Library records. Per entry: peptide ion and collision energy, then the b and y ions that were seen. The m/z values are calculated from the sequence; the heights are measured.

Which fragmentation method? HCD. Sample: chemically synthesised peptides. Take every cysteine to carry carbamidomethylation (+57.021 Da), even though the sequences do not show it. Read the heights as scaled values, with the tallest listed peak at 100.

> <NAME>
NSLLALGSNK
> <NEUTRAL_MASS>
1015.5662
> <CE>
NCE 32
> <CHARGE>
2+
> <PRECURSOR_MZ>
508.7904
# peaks
147.113/4% = y1
202.082/40% = b2
261.156/13% = y2
315.166/59% = b3
348.188/12% = y3
351.711/1% = y7 2+
405.209/46% = y4
428.250/5% = b4
499.287/2% = b5
518.293/45% = y5
589.330/93% = y6
702.414/100% = y7
815.499/38% = y8
902.531/6% = y9

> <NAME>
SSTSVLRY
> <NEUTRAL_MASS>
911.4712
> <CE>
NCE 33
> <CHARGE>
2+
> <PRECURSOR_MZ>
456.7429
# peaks
175.071/20% = b2
182.081/11% = y1
275.671/1% = y4 2+
319.187/2% = y5 2+
338.182/14% = y2
451.266/57% = y3
550.335/51% = y4
637.367/100% = y5
731.405/2% = b7
738.414/63% = y6
825.446/7% = y7

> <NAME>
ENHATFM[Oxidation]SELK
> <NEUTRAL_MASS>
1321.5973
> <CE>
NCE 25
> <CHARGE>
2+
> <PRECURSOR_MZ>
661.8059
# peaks
147.113/20% = y1
244.093/3% = b2
260.197/31% = y2
381.152/32% = b3
452.189/23% = b4
476.271/4% = y4
540.263/100% = y9 2+
553.237/3% = b5
588.753/3% = b10 2+
597.285/22% = y10 2+
700.305/2% = b6
770.375/13% = y6
871.423/50% = y7
942.460/49% = y8
1063.415/12% = b9
1079.519/9% = y9
1176.499/7% = b10

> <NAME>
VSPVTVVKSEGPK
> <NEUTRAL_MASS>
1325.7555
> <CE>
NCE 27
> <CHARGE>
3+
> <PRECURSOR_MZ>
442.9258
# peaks
187.108/22% = b2
244.166/1% = y2
284.160/1% = b3
301.187/5% = y3
372.716/2% = y7 2+
422.250/1% = y8 2+
472.774/22% = y9 2+
517.262/7% = y5
522.308/11% = y10 2+
570.835/100% = y11 2+
614.351/39% = y12 2+
645.357/8% = y6
744.425/10% = y7
843.493/7% = y8
944.541/18% = y9
1043.609/3% = y10

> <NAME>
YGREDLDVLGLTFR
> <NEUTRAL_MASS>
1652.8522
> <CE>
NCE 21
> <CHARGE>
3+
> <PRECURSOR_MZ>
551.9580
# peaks
175.119/1% = y1
268.663/2% = y4 2+
322.187/5% = y2
353.716/23% = y6 2+
403.250/3% = y7 2+
423.235/18% = y3
425.190/20% = b7 2+
474.725/42% = b8 2+
531.267/17% = b9 2+
536.319/15% = y4
559.777/8% = b10 2+
593.341/100% = y5
616.320/2% = b11 2+
666.843/1% = b12 2+
706.425/21% = y6
734.347/2% = b6
805.493/2% = y7
849.374/15% = b7
948.442/28% = b8
1118.548/2% = b10

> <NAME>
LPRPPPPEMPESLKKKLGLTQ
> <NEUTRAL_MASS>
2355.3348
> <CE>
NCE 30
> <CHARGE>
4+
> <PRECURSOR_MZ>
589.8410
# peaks
147.076/19% = y1
184.126/2% = b3 2+
211.144/7% = b2
232.653/76% = b4 2+
248.124/11% = y2
281.179/71% = b5 2+
329.705/31% = b6 2+
330.208/12% = y6 2+
367.245/12% = b3
378.232/4% = b7 2+
418.230/2% = y4
442.753/14% = b8 2+
447.942/5% = y12 3+
464.298/34% = b4
491.622/2% = y13 3+
508.273/3% = b9 2+
531.314/2% = y5
558.361/5% = y10 2+
561.351/3% = b5
566.987/4% = y15 3+
599.338/4% = y16 3+
622.882/2% = y11 2+
631.689/2% = y17 3+
658.404/4% = b6
659.409/6% = y6
664.040/1% = y18 3+
671.409/54% = y12 2+
716.073/6% = y19 3+
736.929/29% = y13 2+
737.429/29% = b20 3+
748.424/45% = y20 3+
787.504/5% = y7
801.450/21% = y14 2+
849.977/100% = y15 2+
884.499/12% = b8
898.503/12% = y16 2+
915.599/3% = y8
995.556/3% = y18 2+
1015.539/2% = b9
1115.715/2% = y10
1341.810/5% = y12

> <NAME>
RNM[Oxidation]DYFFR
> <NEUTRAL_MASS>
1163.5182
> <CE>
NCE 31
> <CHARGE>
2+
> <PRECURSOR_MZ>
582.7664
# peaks
175.119/50% = y1
271.151/5% = b2
322.187/5% = y2
418.187/3% = b3
504.716/2% = y7 2+
533.214/49% = b4
632.319/100% = y4
696.277/10% = b5
747.346/9% = y5
843.345/22% = b6
990.414/14% = b7
1008.424/9% = y7

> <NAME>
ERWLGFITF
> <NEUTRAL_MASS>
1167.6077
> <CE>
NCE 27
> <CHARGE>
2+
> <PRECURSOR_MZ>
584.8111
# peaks
166.086/41% = y1
267.134/81% = y2
286.151/2% = b2
380.218/3% = y3
395.206/4% = b6 2+
451.748/3% = b7 2+
472.230/2% = b3
502.272/24% = b8 2+
584.308/1% = y5
585.314/12% = b4
642.336/8% = b5
789.404/60% = b6
902.488/100% = b7
1003.536/32% = b8

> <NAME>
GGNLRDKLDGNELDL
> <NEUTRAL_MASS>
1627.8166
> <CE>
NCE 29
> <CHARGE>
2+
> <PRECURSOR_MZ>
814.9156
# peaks
132.102/2% = y1
229.093/6% = b3
247.129/7% = y2
342.177/2% = b4
360.213/3% = y3
485.259/5% = b9 2+
489.255/1% = y4
498.278/8% = b5
513.770/3% = b10 2+
570.791/9% = b11 2+
613.305/14% = b6
635.313/44% = b12 2+
660.320/5% = y6
691.855/41% = b13 2+
700.873/2% = y12 2+
741.400/16% = b7
749.368/100% = b14 2+
757.894/1% = y13 2+
775.347/1% = y7
854.484/18% = b8
888.431/2% = y8
969.511/28% = b9
1016.526/2% = y9
1026.533/5% = b10
1140.576/7% = b11
1269.618/8% = b12
1287.654/1% = y11
1382.702/2% = b13

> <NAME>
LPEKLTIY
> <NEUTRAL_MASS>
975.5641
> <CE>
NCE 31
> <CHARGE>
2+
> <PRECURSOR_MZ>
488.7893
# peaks
182.081/62% = y1
211.144/7% = b2
295.165/9% = y2
319.200/6% = y5 2+
341.710/11% = b6 2+
432.247/100% = y7 2+
468.282/27% = b4
581.366/8% = b5
637.392/11% = y5
682.413/54% = b6
766.435/15% = y6
795.497/11% = b7
863.487/25% = y7

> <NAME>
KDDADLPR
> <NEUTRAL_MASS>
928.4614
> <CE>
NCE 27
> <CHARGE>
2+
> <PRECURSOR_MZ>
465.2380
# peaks
175.119/15% = y1
244.129/7% = b2
272.172/15% = y2
359.156/7% = b3
385.256/37% = y3
500.283/7% = y4
545.220/15% = b5
571.320/22% = y5
658.304/4% = b6
686.347/41% = y6
801.374/100% = y7

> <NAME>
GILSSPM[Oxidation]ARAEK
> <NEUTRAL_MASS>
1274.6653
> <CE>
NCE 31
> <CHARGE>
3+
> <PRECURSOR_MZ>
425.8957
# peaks
147.113/11% = y1
171.113/19% = b2
284.197/3% = b3
361.187/3% = y6 2+
409.713/100% = y7 2+
453.229/33% = y8 2+
465.247/4% = b9 2+
496.745/26% = y9 2+
503.294/2% = y4
553.287/19% = y10 2+
574.331/14% = y5
721.366/10% = y6
818.419/32% = y7
905.451/9% = y8
929.487/3% = b9
992.483/9% = y9

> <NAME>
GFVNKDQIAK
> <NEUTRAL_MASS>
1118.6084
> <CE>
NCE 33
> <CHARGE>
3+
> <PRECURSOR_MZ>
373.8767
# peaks
147.113/100% = y1
205.097/42% = b2
218.150/79% = y2
331.234/21% = y3
351.711/25% = y6 2+
408.732/58% = y7 2+
458.267/21% = y8 2+
459.293/29% = y4
574.320/92% = y5
702.414/62% = y6
816.457/38% = y7